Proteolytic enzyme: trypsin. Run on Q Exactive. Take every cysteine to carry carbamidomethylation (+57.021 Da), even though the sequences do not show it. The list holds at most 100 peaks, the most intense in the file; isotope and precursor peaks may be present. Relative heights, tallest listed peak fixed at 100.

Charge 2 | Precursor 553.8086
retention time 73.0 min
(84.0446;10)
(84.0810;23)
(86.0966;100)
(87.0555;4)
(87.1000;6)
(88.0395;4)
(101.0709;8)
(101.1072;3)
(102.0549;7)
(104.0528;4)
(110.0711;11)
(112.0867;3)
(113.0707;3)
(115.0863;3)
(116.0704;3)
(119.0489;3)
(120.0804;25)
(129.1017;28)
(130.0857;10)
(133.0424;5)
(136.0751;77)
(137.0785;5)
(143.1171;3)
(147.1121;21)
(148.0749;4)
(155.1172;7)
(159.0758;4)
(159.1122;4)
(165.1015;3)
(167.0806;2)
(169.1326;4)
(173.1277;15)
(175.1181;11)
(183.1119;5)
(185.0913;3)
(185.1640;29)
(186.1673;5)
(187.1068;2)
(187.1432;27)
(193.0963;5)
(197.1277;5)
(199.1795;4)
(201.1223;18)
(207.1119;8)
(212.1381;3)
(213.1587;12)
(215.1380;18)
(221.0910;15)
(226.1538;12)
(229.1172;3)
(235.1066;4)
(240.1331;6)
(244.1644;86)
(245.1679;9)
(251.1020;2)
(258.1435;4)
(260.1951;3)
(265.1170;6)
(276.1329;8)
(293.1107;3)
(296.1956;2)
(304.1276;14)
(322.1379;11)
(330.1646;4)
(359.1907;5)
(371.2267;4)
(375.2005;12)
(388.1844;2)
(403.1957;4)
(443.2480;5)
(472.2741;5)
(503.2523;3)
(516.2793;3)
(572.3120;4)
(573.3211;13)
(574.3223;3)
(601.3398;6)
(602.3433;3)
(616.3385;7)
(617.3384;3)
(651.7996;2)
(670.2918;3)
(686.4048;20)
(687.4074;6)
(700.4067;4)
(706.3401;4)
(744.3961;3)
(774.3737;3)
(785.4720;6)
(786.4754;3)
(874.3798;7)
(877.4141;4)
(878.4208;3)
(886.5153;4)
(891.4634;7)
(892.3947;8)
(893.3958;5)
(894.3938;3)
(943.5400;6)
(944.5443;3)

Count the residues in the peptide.
Number of residues: 10.

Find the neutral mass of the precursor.
A neutral mass of 1105.603 Da follows from (m/z − 1.00728) × 2.

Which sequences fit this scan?
YGTVLTLDPK
Assignment confidence: 0.99
Other possibilities: none close

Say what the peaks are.
147.1121 (y1), 244.1644 (y2), 359.1907 (y3), 472.2741 (y4), 573.3211 (y5), 686.4048 (y6), 785.4720 (y7), 886.5153 (y8), 943.5400 (y9), 221.0910 (b2), 322.1379 (b3), 129.1017 (y1-H2O), 130.0857 (y1-NH3), 226.1538 (y2-H2O), 304.1276 (b3-H2O), 403.1957 (b4-H2O), 516.2793 (b5-H2O), 193.0963 (a2), 159.0758 (int(GT)), 173.1277 (int(TV-CO)), 183.1119 (int(TV-H2O)), 185.1640 (int(VL-CO)), 187.1432 (int(LT-CO)), 197.1277 (int(LT-H2O)), 201.1223 (int(TV)), 213.1587 (int(VL)), 215.1380 (int(LT)), 229.1172 (int(LD)), 240.1331 (int(GTV-H2O)), 258.1435 (int(GTV)), 330.1646 (int(TLD)), 371.2267 (int(GTVL)), 443.2480 (int(LTLD)), 84.0810 (Imm-K-NH3), 86.0966 (Imm-L/I), 88.0395 (Imm-D), 101.1072 (Imm-K), 136.0751 (Imm-Y), 87.1000 (Imm-L/I M+1), 137.0785 (Imm-Y M+1), 186.1673 (int(VL-CO) M+1), 245.1679 (y2 M+1), 574.3223 (y5 M+1), 687.4074 (y6 M+1), 786.4754 (y7 M+1), 944.5443 (y9 M+1)

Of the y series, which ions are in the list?
y1, y2, y3, y4, y5, y6, y7, y8 and y9.

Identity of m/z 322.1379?
mz=322.1379; ion=b3; description=the first 3 residues (YGT), charge 1+

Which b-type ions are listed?
b2 and b3.